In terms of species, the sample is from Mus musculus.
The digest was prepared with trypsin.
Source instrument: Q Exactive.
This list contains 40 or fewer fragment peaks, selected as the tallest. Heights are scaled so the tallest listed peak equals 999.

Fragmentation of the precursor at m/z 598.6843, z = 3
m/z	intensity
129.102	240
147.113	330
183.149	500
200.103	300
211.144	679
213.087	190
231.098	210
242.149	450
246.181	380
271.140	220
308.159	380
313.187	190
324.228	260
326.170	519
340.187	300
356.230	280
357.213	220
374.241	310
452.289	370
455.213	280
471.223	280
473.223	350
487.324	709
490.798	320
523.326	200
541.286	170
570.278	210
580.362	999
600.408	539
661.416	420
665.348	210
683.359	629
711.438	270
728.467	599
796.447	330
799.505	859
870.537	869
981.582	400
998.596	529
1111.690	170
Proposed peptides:
1. ETLEPLIQAAQLLQVK: 0.99
Formula: C81H140N20O25; Precursor error: +0.7 ppm; Share of listed intensity explained: 86%; Backbone bonds with an ion: 13 of 15; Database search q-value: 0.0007
Matched peaks:
y1: 147.113
y2: 246.181
y3: 374.241
y4: 487.324
y5: 600.408
y6: 728.467
y7: 799.505
y8: 870.537
y9: 998.596
y10: 1111.690
y12++: 661.416
b2: 231.098
b4: 473.223
b5: 570.278
b6: 683.359
b7: 796.447
y1-H2O: 129.102
y3-H2O: 356.230
y3-NH3: 357.213
y6-NH3: 711.438
y9-NH3: 981.582
b2-H2O: 213.087
b3-H2O: 326.170
b4-H2O: 455.213
b6-H2O: 665.348
int(PL-CO): 183.149
int(QA): 200.103
int(PL): 211.144
int(IQ): 242.149
int(QAA): 271.140
int(IQA): 313.187
int(PLI): 324.228
int(LEP): 340.187
int(PLIQ): 452.289
int(PLIQA): 523.326